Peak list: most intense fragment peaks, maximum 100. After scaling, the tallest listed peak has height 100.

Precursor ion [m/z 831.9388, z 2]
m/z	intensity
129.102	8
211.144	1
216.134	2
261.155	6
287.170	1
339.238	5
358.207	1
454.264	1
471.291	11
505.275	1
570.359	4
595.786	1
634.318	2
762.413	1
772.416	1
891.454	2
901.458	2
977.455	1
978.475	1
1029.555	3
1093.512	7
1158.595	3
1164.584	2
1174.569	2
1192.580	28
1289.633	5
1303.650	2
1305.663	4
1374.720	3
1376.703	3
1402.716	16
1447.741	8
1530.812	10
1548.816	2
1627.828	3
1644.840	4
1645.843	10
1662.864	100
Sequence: SKAAFEKESDVPLKN
Est. probability: 0.99
Could also be: none in contention
Intensity explained: 88% | Cleavages seen: 12 of 14 | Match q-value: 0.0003 | Organism: Bos taurus | Observed mass: 1661.863 Da
Fragment annotation:
* 261.155 = y2
* 471.291 = y4
* 570.359 = y5
* 772.416 = y7
* 901.458 = y8
* 1029.555 = y9
* 1158.595 = y10
* 1305.663 = y11
* 1376.703 = y12
* 1447.741 = y13
* 216.134 = b2
* 287.170 = b3
* 358.207 = b4
* 505.275 = b5
* 634.318 = b6
* 762.413 = b7
* 891.454 = b8
* 1093.512 = b10
* 1192.580 = b11
* 1289.633 = b12
* 1402.716 = b13
* 1530.812 = b14
* 454.264 = y4-17
* 1174.569 = b11-18
* 1164.584 = a11
* 1374.720 = a13
* 1662.864 = precursor
* 211.144 = internal PL
* 339.238 = internal PLK

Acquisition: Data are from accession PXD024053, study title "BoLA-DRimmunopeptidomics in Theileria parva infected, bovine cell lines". The sample under study is from Bos taurus. Which protease was used? None; the peptides were measured undigested.